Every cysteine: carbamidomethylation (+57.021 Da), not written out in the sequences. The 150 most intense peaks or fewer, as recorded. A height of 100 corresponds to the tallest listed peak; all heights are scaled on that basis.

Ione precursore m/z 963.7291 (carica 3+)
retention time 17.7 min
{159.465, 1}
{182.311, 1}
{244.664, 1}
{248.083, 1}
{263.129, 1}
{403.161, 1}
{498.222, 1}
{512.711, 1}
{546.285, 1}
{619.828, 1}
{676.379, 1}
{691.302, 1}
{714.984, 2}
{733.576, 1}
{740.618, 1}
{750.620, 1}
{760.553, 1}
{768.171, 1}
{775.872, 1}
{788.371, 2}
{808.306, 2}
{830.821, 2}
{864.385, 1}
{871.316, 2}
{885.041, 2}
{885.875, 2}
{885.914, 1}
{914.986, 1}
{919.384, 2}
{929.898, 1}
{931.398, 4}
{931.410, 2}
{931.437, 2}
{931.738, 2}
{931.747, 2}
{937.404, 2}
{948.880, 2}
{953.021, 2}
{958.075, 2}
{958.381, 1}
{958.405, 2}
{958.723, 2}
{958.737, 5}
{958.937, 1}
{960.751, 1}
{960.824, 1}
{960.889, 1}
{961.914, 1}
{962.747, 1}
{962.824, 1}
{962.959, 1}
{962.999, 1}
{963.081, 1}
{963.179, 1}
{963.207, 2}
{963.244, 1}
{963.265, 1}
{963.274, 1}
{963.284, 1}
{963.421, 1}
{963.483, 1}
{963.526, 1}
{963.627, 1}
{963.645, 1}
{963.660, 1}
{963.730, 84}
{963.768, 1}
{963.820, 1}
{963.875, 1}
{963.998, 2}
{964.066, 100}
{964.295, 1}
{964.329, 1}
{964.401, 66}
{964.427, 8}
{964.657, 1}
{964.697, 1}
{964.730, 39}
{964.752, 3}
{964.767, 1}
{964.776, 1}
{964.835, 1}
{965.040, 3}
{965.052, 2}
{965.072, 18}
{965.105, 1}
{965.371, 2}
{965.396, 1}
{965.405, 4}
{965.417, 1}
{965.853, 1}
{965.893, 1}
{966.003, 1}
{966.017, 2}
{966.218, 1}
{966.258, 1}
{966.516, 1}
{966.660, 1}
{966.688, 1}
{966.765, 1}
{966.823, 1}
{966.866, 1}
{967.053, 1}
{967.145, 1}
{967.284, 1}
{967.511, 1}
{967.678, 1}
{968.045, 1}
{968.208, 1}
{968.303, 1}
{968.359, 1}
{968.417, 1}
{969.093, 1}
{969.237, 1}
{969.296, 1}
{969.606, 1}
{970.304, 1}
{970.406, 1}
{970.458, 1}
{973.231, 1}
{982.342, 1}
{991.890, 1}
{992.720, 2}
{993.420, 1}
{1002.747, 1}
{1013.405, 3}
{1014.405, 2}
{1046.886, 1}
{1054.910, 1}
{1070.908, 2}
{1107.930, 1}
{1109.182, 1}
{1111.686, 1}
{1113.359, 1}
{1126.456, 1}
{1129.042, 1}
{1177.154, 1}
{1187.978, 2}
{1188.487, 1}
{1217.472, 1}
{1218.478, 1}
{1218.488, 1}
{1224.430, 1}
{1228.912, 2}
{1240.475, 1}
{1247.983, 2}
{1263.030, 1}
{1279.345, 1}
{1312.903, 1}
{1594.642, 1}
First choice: LDGQTPHDERQDS[+79.9663]INAY[+79.9663]NEPNSTK
Assignment confidence: 90%
Runners-up: none close
Modifications: phosphorylation on S13 and phosphorylation on Y17; Theoretical neutral mass: 2888.1651 Da; Bond coverage: 7 of 23; Source protein: SWI/SNF-related matrix-associated actin-dependent regulator of chromatin subfamily A member 5 (SMARCA5, O60264); Protein positions: 529-552; Neutral mass: 2888.165 Da; Order taken from the database: L1-T5, P6-H7, R10-I14, N15-N18, P20-K24
Fragment annotation:
b5-NH3	498.222
y5	546.285
b8	864.385
y15^2	948.880
parent^3	963.730
b9	993.420
y16^2	1013.405
y17^2	1070.908
b18^2	1107.930
y19^2	1187.978
y19^2 iso1	1188.487
y10	1217.472
y10 iso1	1218.478

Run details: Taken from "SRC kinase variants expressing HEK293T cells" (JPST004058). The sample comes from Homo sapiens. Digestion was done with trypsin.